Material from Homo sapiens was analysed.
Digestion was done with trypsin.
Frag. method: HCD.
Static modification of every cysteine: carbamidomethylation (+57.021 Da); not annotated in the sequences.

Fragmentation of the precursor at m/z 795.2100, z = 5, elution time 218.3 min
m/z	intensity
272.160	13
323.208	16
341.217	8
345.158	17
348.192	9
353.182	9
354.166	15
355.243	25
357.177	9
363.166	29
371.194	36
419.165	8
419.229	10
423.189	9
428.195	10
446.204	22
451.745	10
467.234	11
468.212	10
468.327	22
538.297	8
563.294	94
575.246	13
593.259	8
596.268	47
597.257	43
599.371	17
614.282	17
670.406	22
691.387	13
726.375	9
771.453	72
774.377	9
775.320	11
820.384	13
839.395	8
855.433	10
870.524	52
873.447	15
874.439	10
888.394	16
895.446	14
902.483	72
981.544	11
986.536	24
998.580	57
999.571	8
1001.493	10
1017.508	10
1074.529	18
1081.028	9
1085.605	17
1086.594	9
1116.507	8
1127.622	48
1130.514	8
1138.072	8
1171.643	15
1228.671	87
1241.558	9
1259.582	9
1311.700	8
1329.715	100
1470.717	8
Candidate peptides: {"QELNEPPKQSTSFLVLQEILESEEKGDPNKPSGFR as its M+1 isotope": "85%", "something unlisted": "15%"}
Modifications: none | Molecular formula: C174H276N46O60 | Theoretical neutral mass: 3969.9960 Da | Share of listed intensity explained: 35% | From protein: PDZ and LIM domain protein 1 (PDLIM1, O00151) | Location: 204-238 | Taxon: Homo sapiens
Explained peaks: y5 = 563.294; y6 = 691.387; y8 = 902.483; y8(2+) = 451.745; y9 = 1017.508; y10 = 1074.529; y14(2+) = 774.377; y16(2+) = 895.446; b3 = 371.194; b5 = 614.282; b3-H2O = 353.182; b3-NH3 = 354.166; b4-NH3 = 468.212; b5-H2O = 596.268; b5-NH3 = 597.257; internal PPK = 323.208; internal VLQ = 341.217; internal SFL = 348.192; internal ELN = 357.177; internal STSF = 423.189; internal PPKQS = 538.297